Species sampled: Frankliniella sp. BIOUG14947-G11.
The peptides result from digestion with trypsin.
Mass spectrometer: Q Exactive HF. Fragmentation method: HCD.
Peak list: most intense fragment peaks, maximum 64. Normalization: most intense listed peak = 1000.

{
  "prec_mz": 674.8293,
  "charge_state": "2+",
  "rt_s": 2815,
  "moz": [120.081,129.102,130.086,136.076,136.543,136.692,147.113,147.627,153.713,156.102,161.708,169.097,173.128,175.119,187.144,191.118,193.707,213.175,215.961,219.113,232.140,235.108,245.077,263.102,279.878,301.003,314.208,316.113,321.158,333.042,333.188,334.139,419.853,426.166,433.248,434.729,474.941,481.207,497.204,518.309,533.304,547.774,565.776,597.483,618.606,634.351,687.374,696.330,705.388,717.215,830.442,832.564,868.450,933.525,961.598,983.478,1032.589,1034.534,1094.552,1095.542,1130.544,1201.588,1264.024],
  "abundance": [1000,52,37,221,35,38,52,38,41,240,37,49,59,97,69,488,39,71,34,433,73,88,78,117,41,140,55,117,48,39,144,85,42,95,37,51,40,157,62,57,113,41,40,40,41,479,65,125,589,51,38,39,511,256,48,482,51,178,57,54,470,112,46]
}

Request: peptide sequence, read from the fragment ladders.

Precursor neutral mass is 1347.644 Da (m/z 674.8293, charge state 2+).

Starting from water plus a proton (19.018), the y series reads from the C-terminus:
y1 175.119: +156.101 = R
y2 232.140: +57.021 = G
y3 333.188: +101.048 = T
y ion 533.304: +200.116 = a mass that would fit L/I + S, or T + V
y ion 634.351: +101.047 = T
y ion 705.388: +71.037 = A
y ion 868.450: +163.062 = Y
y ion 983.478: +115.028 = D
y ion 1130.544: +147.066 = F
y ion 1201.588: +71.044 = A
Step from the final y ion to the whole peptide (MH+): 147.06 = F

b ladder (N-terminus first), start = proton (1.007):
b2 219.113: +218.106 = a mass that would fit A + F
b4 481.207: +262.094 = a mass that would fit D + F, or M + M

Result: FAFDYAT[200.116 Da]TGR, incomplete where a mass is shown.

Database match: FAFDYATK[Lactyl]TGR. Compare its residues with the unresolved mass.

200.116: K[Lactyl], 200.116 by calculation
The whole peptide comes to 1347.646 Da, against 1347.644 measured.

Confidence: 0.90
Annotated peaks: imm(F) (120.08) | imm(Y) (136.08) | y1 (175.12) | a2 (191.12) | b2 (219.11) | y2 (232.14) | internal YA (235.11) | internal FD (263.10) | y3 (333.19) | internal AFD (334.14) | internal FDY (426.17) | y7 2+ (434.73) | b4 (481.21) | internal AFDY (497.20) | y4 (533.30) | y9 2+ (565.78) | y5 (634.35) | y6-H2O (687.37) | y6 (705.39) | y7 (868.45) | y8 (983.48) | y9 (1130.54) | y10 (1201.59)